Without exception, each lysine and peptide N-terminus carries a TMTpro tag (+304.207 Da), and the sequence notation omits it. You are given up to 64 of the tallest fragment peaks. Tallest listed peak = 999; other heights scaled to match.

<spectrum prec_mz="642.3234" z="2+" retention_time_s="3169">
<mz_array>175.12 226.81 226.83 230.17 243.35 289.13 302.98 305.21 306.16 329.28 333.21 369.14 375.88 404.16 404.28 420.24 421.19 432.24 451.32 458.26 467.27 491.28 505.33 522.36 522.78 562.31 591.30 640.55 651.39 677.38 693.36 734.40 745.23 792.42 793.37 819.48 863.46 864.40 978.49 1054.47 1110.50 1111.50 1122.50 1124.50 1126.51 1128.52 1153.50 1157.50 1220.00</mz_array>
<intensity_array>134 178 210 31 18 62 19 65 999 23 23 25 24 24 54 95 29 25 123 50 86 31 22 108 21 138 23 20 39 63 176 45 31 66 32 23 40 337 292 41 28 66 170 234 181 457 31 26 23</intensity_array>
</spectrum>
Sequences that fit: {"DAAMVADMR": "99%"}
Modified residues: only the fixed ones | Explained intensity: 50% | Cleavages seen: 8 of 8 | Measured neutral mass: 1282.632 Da | Order taken from the database: none
Peak annotations: [(175.12, "y1"), (289.13, "y2-NH3"), (305.21, "intact tag"), (306.16, "y2"), (404.16, "y3-NH3"), (420.24, "b1"), (421.19, "y3"), (491.28, "b2"), (562.31, "b3"), (693.36, "b4"), (792.42, "b5"), (793.37, "y7"), (863.46, "b6"), (864.40, "y8"), (978.49, "b7")]

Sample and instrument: Proteolysis was carried out with trypsin. Measurements were performed with Orbitrap Fusion Lumos as the instrument.